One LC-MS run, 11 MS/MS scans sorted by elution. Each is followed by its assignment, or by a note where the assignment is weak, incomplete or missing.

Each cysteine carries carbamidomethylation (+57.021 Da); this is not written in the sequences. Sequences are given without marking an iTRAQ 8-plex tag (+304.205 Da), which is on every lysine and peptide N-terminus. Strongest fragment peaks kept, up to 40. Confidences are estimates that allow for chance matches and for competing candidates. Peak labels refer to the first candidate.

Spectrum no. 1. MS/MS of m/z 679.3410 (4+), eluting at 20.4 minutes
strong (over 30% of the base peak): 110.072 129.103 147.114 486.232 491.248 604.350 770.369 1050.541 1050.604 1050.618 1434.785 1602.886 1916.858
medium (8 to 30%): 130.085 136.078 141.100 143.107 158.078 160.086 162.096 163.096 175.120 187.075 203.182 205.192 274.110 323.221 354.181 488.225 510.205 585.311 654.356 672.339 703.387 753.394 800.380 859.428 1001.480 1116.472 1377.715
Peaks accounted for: none
Candidates, best first: unassigned

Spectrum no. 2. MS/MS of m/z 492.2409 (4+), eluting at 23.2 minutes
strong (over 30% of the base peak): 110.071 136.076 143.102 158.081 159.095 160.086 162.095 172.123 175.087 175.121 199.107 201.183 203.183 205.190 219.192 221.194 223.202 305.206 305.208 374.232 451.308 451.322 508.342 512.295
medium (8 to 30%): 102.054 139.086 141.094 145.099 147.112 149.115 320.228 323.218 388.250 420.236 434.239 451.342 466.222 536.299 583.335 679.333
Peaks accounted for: none
Candidates, best first: no confident match

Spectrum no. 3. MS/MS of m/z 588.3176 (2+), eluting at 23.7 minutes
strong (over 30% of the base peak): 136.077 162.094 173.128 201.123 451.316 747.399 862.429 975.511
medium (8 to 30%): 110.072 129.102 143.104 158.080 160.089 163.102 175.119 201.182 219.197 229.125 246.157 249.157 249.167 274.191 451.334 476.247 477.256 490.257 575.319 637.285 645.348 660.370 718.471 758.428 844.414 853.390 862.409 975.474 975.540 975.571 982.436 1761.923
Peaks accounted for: none
Candidates, best first: no reliable match

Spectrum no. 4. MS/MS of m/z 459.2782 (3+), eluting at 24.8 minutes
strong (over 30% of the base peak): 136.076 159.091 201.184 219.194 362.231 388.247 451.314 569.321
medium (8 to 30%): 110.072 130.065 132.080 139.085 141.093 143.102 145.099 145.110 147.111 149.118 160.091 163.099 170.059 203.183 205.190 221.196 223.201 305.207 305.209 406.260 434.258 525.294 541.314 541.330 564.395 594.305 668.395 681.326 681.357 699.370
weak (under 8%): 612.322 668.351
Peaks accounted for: imm. Y at 136.08, cleaved tag at 305.21, b1 at 362.23, y1 at 451.31, b2 at 525.29, y2 at 564.40, b3-H2O at 594.31, b3 at 612.32, b4-H2O at 681.36
Candidates, best first:
- GYSSLLK (highly likely)

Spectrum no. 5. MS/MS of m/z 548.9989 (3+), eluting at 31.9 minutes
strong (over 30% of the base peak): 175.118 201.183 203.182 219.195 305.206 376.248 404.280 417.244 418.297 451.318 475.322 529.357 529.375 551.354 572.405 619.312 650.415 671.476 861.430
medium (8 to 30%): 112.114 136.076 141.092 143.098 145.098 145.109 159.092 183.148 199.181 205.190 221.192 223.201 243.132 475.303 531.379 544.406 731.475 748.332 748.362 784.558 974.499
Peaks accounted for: b1 at 404.28, y1 at 451.32, b2 at 551.35, b3 at 650.42, b4-H2O at 731.48
Candidates, best first:
- VFVVGVGMTK (less likely)
- IIFTDSGKR (less likely)

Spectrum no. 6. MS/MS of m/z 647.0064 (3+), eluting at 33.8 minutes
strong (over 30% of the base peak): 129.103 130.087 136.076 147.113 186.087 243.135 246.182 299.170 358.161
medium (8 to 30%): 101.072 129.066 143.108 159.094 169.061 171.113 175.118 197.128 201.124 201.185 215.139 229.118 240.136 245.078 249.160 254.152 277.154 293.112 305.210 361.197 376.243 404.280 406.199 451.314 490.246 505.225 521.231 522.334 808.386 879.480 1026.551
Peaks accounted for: imm. Y at 136.08, y1 at 175.12, b1 at 404.28, y6 at 808.39
Candidates, best first:
- VVVNGNPFYEFGHR (less likely)
- APGVAAQSCPHVRER (less likely)

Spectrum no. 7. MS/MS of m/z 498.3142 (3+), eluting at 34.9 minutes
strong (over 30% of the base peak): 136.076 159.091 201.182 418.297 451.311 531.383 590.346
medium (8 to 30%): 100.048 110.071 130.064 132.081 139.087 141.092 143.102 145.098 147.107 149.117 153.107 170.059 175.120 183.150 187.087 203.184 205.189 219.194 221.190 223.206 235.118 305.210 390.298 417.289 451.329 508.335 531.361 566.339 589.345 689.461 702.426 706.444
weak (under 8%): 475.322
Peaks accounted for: imm. W at 159.09, cleaved tag at 305.21, a1 at 390.30, b1 at 418.30, y1 at 451.31, b2 at 531.38, y2 at 566.34
Candidates, best first:
- ILPWLDK (less likely)
- IIWPLDK (less likely)

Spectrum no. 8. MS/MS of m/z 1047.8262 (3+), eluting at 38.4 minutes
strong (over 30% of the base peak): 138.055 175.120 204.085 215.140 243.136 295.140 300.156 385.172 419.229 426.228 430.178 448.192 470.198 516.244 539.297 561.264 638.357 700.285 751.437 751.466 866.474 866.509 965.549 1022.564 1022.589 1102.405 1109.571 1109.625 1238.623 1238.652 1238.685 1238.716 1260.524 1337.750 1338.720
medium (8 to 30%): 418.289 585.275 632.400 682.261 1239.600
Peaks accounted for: none
Candidates, best first: none found

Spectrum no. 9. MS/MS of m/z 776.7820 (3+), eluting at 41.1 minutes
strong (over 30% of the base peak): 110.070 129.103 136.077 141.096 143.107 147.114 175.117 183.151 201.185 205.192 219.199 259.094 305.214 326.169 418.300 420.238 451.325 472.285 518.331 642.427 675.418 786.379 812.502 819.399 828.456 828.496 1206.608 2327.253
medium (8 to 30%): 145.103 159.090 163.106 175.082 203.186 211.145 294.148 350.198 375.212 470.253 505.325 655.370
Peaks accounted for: imm. H at 110.07, imm. Y at 136.08, imm. W at 159.09, y1 at 175.12, cleaved tag at 305.21, b2 at 505.33, b5 at 812.50, y8 at 828.46
Candidates, best first:
- SLAVHLWYLLPPTASISR (about even)

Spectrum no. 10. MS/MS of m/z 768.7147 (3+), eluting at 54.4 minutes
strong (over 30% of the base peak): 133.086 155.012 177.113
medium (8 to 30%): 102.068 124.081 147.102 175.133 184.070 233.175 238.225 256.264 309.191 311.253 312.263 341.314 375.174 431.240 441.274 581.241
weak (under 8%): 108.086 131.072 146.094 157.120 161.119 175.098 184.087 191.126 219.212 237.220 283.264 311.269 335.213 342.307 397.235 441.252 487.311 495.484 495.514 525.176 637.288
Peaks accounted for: none
Candidates, best first: no confident match

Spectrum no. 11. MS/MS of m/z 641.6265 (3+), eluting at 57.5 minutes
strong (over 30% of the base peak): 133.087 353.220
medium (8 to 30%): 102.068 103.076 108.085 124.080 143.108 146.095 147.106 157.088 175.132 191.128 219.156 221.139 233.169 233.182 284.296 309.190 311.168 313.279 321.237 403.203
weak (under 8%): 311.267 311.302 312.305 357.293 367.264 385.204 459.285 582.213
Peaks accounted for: none
Candidates, best first: no reliable match

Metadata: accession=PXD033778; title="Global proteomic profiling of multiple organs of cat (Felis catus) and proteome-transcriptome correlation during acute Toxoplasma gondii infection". Taxonomy: Felis catus. Experimental condition: time: 7 days post-infection. The sample was digested using trypsin. The experiment used TripleTOF 5600 as its mass spectrometer.